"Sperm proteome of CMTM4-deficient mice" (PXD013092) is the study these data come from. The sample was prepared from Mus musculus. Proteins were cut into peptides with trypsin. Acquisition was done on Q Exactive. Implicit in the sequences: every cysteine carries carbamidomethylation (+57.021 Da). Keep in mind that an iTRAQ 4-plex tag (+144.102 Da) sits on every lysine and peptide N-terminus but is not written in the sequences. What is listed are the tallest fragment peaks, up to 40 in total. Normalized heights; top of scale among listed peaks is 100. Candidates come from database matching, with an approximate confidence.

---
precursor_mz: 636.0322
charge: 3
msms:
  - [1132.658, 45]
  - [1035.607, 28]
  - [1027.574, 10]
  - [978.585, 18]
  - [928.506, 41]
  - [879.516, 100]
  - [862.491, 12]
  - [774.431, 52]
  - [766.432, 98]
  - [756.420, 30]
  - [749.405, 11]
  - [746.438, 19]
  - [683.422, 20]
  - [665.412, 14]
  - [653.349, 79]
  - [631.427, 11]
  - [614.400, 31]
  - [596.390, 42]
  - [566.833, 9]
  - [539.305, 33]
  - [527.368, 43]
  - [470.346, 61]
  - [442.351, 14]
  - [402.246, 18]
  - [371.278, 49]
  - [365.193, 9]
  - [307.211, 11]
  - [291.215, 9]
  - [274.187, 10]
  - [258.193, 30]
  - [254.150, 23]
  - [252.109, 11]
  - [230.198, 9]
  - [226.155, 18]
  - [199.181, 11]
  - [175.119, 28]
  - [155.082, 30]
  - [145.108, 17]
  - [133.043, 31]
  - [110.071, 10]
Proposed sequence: LLVGSCPGVIINHQVR
Assignment confidence: firm, 99%
Modifications: only the fixed ones
Formula: C81[13C]3H144N25[15N]O22S
Explained intensity: 92%
Cleavages seen: 15 of 15
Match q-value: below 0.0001
Protein's organism: Mus musculus
Measured neutral mass: 1905.075 Da
Order taken from the database: none
Assigned peaks: imm(H) (110.071); imm(C(cam)) (133.043); intact tag (145.108); int. PG (155.082); y1 (175.119); a1 (230.198); int. NH (252.109); int. PGV (254.150); b1 (258.193); y2 (274.187); int. INH (365.193); b2 (371.278); y3 (402.246); a3 (442.351); b3 (470.346); b4 (527.368); y4 (539.305); y10++ (566.833); b5-H2O (596.390); b5 (614.400); y5 (653.349); a6 (746.438); y6-NH3 (749.405); b6-H2O (756.420); y6 (766.432); b6 (774.431); y7-NH3 (862.491); y7 (879.516); b8 (928.506); y8 (978.585); b9 (1027.574); y9 (1035.607); y10 (1132.658)